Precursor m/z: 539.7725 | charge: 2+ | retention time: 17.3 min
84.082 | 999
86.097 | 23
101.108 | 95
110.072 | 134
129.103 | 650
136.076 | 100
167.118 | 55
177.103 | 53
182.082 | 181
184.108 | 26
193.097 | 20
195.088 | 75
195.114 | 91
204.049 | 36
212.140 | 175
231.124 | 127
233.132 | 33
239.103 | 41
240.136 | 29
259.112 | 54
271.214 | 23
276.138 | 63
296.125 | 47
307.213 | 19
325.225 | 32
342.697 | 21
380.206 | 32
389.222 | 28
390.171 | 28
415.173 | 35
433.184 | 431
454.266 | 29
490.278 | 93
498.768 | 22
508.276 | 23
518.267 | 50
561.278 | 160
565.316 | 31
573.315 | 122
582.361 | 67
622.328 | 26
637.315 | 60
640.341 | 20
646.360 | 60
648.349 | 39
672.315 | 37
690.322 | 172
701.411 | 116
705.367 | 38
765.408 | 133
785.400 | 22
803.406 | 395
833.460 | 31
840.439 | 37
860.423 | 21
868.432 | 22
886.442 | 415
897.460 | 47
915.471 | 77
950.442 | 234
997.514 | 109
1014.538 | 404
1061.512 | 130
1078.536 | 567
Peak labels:
| m/z | ion |
|---|---|
| 182.082 | y1 |
| 239.103 | y2 |
| 296.125 | y3 |
| 433.184 | y4 |
| 561.278 | y5 |
| 690.322 | y6 |
| 803.406 | y7 |
| 950.442 | y8 |
| 276.138 | b2 |
| 389.222 | b3 |
| 518.267 | b4 |
| 646.360 | b5 |
| 840.439 | b7 |
| 897.460 | b8 |
| 415.173 | y4-H2O |
| 672.315 | y6-H2O |
| 785.400 | y7-H2O |
| 886.442 | y8-CH4SO |
| 212.140 | b2-CH4SO |
| 259.112 | b2-NH3 |
| 325.225 | b3-CH4SO |
| 454.266 | b4-CH4SO |
| 582.361 | b5-CH4SO |
| 765.408 | b6-H2O |
| 833.460 | b8-CH4SO |
| 101.108 | a1 |
| 1078.536 | precursor |
| 380.206 | int. KHGG |
| 390.171 | int. M(ox)IE |
| 84.082 | Imm-K-NH3 |
| 86.097 | Imm-L/I |
| 110.072 | Imm-H |
| 136.076 | Imm-Y |
Top candidate: KM(ox)IEKHGGY
Probability: 99%
Bonds covered: 8 of 8
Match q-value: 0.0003
Protein's organism: Homo sapiens
Observed mass: 1077.530 Da

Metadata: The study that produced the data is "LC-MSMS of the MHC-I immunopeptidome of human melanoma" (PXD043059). Sample origin: Homo sapiens. Sample conditions: extract: MHC class I immunoprecipitated peptides. Undigested sample; no protease applied. The mass spectrometer used for acquisition was orbitrap.